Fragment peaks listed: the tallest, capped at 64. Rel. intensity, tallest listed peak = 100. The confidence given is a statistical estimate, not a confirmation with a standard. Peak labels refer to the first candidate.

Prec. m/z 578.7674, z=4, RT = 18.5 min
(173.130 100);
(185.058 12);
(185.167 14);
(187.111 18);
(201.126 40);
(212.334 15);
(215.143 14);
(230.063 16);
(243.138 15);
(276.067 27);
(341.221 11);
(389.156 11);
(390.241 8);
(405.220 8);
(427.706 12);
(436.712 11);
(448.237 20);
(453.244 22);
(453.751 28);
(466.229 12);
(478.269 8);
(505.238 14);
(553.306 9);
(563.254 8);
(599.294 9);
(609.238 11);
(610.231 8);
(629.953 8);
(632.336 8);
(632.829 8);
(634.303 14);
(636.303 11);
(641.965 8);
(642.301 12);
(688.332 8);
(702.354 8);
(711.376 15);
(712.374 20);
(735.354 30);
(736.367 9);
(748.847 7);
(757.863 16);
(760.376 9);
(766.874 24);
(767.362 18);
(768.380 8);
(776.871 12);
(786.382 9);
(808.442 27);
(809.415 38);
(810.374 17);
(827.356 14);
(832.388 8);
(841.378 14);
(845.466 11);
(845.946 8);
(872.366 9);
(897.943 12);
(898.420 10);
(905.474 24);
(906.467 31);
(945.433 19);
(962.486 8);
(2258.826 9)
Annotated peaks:
b2 276.067
b3 389.156
y7-H2O^2+ 427.706
y7^2+ 436.712
y3 448.237
y8^2+ 505.238
y4 563.254
y5 634.303
y16^3+ 641.965
y16^3+ M+1 642.301
y6 735.354
y13^2+ 776.871
y14-H2O^2+ 832.388
y14^2+ 841.378
y15^2+ 897.943
Candidates, best first:
1. C[+57.0215]DLELETNGRDHHTADLC[+57.0215]R | 99%
Formula: C91H146N32O35S2
Bonds covered: 11 of 18
Observed mass: 2311.040 Da
Order not fixed by the main ion series: C1-D2, T7-D11, L17-R19

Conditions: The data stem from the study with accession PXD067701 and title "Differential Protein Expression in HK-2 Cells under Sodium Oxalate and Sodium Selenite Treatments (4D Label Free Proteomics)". Species: Homo sapiens. Recorded for this sample: strain: HK-2; material: cells. Digestion enzyme: trypsin. The mass spectrometer used was Q Exactive, with HCD as the fragmentation method.